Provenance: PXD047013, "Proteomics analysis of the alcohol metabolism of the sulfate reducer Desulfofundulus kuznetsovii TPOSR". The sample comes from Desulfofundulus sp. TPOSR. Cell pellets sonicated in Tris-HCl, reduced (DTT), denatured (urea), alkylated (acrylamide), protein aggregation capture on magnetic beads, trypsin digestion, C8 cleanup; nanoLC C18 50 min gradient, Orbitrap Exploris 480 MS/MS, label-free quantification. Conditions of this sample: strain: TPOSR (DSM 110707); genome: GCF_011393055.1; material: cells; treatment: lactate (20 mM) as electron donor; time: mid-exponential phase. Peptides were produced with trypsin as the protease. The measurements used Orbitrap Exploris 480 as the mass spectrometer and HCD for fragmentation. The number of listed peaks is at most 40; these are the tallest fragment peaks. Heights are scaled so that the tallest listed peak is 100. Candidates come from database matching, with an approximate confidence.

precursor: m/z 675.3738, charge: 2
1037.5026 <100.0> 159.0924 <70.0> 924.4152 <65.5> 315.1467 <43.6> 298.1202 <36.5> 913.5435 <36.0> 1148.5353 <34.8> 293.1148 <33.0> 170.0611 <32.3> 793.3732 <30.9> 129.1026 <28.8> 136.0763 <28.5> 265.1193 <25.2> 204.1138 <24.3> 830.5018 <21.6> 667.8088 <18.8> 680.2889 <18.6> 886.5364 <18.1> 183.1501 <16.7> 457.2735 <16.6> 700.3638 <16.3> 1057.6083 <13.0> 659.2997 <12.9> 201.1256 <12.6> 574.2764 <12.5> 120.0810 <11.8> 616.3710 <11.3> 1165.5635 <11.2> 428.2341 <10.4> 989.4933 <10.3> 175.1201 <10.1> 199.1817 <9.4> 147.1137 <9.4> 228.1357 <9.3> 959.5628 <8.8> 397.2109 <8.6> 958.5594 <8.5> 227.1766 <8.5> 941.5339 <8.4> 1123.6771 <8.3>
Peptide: YEVQTLLEQVK
Confidence in the match: very high
Monoisotopic mass: 1348.7238 Da | Precursor mass error: +6.8 ppm | Share of listed intensity explained: 20% | Cleavages seen: 5 of 10 | Protein: Alanine--tRNA ligase (alaS, A0A1M6ID53) | Protein positions: 756-766 | Order not fixed by the main ion series: Y1-E2, T5-L6, L7-V10
Peak labels: 293.1148 [b2]; 129.1026 [y1-H2O]; 136.0763 [Y immonium]; 265.1193 [a2]; 830.5018 [y7]; 616.3710 [y5]; 147.1137 [y1]; 959.5628 [y8 M+1]; 958.5594 [y8]; 941.5339 [y8-NH3]